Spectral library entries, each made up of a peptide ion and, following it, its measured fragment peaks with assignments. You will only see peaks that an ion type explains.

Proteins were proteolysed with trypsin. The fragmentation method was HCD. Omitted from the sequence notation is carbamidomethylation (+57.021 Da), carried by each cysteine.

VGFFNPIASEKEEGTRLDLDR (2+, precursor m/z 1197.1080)
175.119 100 y1
183.149 10 internal PI-CO
211.144 6 internal PI
262.119 10 internal FN
267.150 6 internal FF-CO
273.119 5 y2-NH3
282.181 6 internal PIA
295.144 4 internal FF
304.165 17 b3
325.186 5 internal NPI
352.166 4 internal GFF
403.230 72 y3
466.208 5 internal GFFN
518.258 6 y4
548.249 7 b5-NH3
565.278 6 b5
626.353 4 internal PIASEK
631.342 10 y5
645.304 4 b6-NH3
662.334 4 b6
666.352 4 y11++
758.389 5 b7-NH3
801.391 4 y14-NH3++
809.907 5 y14++
828.438 4 b8-H2O
846.450 4 b8
906.460 7 y16-NH3++
914.969 19 y16++
927.500 5 y8-H2O
928.487 7 y8-NH3
945.508 11 y8
963.485 5 y17-NH3++
963.990 7 y17-NH3++ isotope
971.991 4 y17++
972.490 6 y17++ isotope
1056.548 4 y9-H2O
1057.524 7 y9-NH3
1074.552 7 y9
1110.066 6 b20++
1110.553 6 y19-NH3++
1119.069 5 y19++
1186.571 5 y10-NH3
1188.107 42 precursor-H2O++
1188.602 77 precursor-NH3++
1314.667 6 y11-NH3
1319.672 5 b12
1331.680 6 y11
1448.715 5 b13
1449.717 6 b13 isotope
1487.729 6 b14-H2O
1530.731 8 y13-NH3
1601.785 8 y14-NH3
1744.869 7 b16-H2O
1811.922 12 y16-NH3
1991.006 27 b18
2219.105 38 b20
2237.095 4 y19
Reliability: near certain, 99%